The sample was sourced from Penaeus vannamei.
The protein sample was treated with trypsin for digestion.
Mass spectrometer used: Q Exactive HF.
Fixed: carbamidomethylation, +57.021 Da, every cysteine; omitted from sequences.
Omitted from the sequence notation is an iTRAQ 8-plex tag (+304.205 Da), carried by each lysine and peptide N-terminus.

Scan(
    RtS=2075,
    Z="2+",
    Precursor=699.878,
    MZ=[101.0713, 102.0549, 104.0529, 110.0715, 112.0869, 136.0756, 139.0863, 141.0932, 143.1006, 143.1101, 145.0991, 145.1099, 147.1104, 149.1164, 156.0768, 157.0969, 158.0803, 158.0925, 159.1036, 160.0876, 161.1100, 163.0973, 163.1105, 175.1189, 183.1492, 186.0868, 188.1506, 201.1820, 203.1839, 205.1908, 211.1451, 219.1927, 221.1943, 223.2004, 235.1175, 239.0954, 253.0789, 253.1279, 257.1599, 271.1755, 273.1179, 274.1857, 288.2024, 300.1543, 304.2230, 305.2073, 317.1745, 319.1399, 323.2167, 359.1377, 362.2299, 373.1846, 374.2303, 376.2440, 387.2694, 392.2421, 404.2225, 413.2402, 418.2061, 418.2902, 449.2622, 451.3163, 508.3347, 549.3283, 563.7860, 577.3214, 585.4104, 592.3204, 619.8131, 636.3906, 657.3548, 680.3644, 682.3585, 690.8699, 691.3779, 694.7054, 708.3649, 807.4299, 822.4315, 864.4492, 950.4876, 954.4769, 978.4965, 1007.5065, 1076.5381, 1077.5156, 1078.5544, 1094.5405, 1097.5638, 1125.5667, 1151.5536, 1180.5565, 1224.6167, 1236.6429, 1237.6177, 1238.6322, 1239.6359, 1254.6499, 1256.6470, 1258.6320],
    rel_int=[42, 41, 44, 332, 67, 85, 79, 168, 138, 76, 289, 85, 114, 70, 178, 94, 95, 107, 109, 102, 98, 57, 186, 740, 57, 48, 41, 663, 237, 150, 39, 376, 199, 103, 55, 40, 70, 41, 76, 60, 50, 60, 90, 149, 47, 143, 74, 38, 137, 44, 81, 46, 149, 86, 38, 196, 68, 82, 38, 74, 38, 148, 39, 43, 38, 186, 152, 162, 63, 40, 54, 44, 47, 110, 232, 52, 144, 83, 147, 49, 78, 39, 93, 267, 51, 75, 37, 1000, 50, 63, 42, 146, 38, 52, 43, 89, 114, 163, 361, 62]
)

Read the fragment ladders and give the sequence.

The precursor has m/z 699.878 and charge 2+, which gives a neutral mass of 1397.741 Da.

The y series is read from the C-terminus and starts from water plus a proton (19.018):
y1 175.1189: +156.1011 = R
y2 274.1857: +99.0668 = V
y(n) 592.3204: +318.1347 = an unassigned stretch
y(n) 691.3779: +99.0575 = V
y(n) 822.4315: +131.0536 = M
y(n) 950.4876: +128.0561 = Q
y(n) 1007.5065: +57.0189 = G
Delta (MH+ - last y): 391.24 = S with the terminal +304.21

b series read N-terminus first; origin at a proton (1.007):
b1 392.2421: +391.2348 = S with the terminal +304.21
b2 449.2622: +57.0201 = G
b3 577.3214: +128.0592 = Q
b4 708.3649: +131.0435 = M
b5 807.4299: +99.0650 = V
b6 864.4492: +57.0193 = G
b7 978.4965: +114.0473 = N
b8 1125.5667: +147.0702 = F
b9 1224.6167: +99.0500 = V
Delta (MH+ - H2O - last b): 156.12 = R

The sequence assigned to this spectrum is SGQMVGNFVR, and its computed mass is 1397.739 Da.

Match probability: 99%
Fragment matches: imm. Q at 101.0713; imm. M at 104.0529; imm. R-NH3 at 112.0869; y1-NH3 at 158.0925; y1 at 175.1189; y2-NH3 at 257.1599; y2 at 274.1857; internal GNF at 319.1399; b1 at 392.2421; y3-NH3 at 404.2225; internal VGNF at 418.2061; b2 at 449.2622; a3 at 549.3283; b3 at 577.3214; y5 at 592.3204; a4 at 680.3644; precursor-H2O++ at 690.8699; y6 at 691.3779; b4 at 708.3649; b5 at 807.4299; y7 at 822.4315; b6 at 864.4492; y8 at 950.4876; b7 at 978.4965; y9 at 1007.5065; a8 at 1097.5638; b8 at 1125.5667; b9 at 1224.6167